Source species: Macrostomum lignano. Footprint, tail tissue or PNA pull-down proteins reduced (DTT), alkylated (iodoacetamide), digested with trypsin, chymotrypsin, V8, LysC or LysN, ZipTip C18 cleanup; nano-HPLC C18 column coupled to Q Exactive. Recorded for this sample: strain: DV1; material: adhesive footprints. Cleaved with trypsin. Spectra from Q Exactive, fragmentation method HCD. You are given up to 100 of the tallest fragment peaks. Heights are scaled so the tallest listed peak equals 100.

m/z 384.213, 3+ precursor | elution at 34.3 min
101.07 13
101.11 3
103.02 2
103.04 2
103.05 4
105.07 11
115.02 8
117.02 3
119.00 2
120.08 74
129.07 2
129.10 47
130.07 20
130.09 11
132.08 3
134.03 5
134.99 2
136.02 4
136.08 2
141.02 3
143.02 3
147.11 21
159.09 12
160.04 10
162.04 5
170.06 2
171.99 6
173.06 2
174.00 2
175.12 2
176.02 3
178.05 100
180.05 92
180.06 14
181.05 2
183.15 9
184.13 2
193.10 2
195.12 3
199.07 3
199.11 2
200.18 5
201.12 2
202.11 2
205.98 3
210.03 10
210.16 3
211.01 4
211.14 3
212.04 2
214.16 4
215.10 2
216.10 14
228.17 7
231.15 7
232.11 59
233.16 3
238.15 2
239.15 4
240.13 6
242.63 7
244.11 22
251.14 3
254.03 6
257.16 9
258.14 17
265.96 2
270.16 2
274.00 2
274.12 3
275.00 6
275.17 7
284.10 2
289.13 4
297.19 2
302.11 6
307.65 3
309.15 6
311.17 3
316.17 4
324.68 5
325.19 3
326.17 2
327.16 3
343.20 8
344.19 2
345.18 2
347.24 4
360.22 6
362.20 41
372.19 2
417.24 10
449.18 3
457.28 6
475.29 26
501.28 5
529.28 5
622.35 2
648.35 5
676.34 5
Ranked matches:
1. KVDWFLSQK	confident
PTMs: none
Chemical formula: C55H83N13O14
Calculated monoisotopic mass: 1149.6182 Da
Share of listed intensity explained: 38%
Neutral mass: 1149.617 Da
Residues whose order the peaks leave open: K1-V2
Labelled peaks: y1+ (147.11); y2+ (275.17); y3+ (362.20); y4+ (475.29); y4++ (238.15); y5+ (622.35); b2+ (228.17); b3+ (343.20); b4+ (529.28); b5+ (676.34); y1-H2O+ (129.10); y1-NH3+ (130.09); y2-H2O+ (257.16); y2-NH3+ (258.14); y3-H2O+ (344.19); y3-NH3+ (345.18); y4-H2O+ (457.28); b2-H2O+ (210.16); b2-NH3+ (211.14); b3-H2O+ (325.19); b3-NH3+ (326.17); a1+ (101.11); a2+ (200.18); a4+ (501.28); a5+ (648.35); int(DWF) (449.18); imm. Q (101.07); imm. F (120.08); imm. W (159.09)